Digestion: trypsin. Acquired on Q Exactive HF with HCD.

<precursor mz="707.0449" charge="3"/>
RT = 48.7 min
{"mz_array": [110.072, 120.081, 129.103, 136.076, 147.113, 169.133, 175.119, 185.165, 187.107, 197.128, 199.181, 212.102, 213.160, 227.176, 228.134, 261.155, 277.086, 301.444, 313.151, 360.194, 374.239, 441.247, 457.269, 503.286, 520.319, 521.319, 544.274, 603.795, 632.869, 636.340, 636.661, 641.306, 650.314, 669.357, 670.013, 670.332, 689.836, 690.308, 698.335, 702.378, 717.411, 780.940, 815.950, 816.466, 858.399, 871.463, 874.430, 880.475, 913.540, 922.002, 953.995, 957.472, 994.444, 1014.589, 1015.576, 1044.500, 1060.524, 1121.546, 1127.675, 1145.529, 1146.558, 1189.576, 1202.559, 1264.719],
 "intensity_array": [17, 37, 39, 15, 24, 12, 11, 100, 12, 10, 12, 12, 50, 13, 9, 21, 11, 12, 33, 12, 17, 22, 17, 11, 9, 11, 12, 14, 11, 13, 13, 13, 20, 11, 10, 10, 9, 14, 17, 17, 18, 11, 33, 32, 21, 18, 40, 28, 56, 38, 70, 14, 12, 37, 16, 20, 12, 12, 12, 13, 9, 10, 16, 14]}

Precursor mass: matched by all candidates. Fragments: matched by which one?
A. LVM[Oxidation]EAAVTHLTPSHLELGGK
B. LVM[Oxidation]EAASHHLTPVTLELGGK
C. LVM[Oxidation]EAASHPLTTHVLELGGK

B, i.e. LVM[Oxidation]EAASHHLTPVTLELGGK. Matches (b and y ions) = 9 for A, 18 for B and 11 for C.

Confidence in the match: secure
Interpreted peaks: 147.113 y1; 261.155 y3; 374.239 y4; 503.286 y5; 717.411 y7; 816.466 y8; 913.540 y9; 457.269 y9^2; 1014.589 y10; 1127.675 y11; 1264.719 y12; 632.869 y12^2; 815.950 y16^2; 880.475 y17^2; 953.995 y18^2; 213.160 b2; 360.194 b3; 603.795 b11^2; 129.103 y1-18; 187.107 y2-17; 871.463 y17-18^2; 544.274 b10-18^2; 185.165 a2; 169.133 PV-28 internal; 197.128 PV internal; 228.134 LGG internal; 277.086 M[Oxidation]E internal; 110.072 immonium H